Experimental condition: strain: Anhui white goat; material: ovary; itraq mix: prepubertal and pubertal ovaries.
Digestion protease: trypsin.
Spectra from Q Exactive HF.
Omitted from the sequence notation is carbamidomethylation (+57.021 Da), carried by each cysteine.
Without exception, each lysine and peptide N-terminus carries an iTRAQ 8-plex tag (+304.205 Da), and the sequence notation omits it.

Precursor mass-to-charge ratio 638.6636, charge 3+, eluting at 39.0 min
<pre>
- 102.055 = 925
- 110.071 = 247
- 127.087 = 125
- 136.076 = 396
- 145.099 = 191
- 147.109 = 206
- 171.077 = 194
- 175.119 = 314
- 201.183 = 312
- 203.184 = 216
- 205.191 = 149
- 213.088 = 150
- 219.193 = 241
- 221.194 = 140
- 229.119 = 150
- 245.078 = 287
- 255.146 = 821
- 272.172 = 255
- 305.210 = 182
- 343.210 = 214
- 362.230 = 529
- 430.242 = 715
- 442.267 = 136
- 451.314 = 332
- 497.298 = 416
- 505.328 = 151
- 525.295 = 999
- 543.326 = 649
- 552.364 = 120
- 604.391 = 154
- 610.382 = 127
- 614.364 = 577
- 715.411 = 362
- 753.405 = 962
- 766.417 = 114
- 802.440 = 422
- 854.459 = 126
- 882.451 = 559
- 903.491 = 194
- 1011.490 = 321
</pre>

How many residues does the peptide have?
It has 15 residues.

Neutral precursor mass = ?
1912.969 Da, which is the difference m/z − 1.00728 multiplied by 3.

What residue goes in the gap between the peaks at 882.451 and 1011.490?
That is a gap of 129.039, so it matches glutamate (E) (residue mass 129.043).

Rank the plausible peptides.
GYLDEETSTALSAPR, secure

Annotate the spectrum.
b2 at 525.295; b4 at 753.405; E immonium at 102.055; y2-NH3 at 255.146; y4 at 430.242; y5 at 543.326; y6 at 614.364; b5 at 882.451; b1 at 362.230; y8 at 802.440; a2 at 497.298; Y immonium at 136.076; y7 at 715.411; b6 at 1011.490; y1 at 175.119; int(DE) at 245.078; y2 at 272.172; y3 at 343.210; y9 at 903.491; tag ion at 305.210; int(LD) at 229.119; a3 at 610.382; a5 at 854.459

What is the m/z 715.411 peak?
m/z 715.411, ion y7, the last 7 residues (TALSAPR), charge 1+.

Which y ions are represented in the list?
y1, y2, y3, y4, y5, y6, y7, y8 and y9.

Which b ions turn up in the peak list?
b1, b2, b4, b5 and b6.

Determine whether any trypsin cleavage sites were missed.
Missed sites: 0.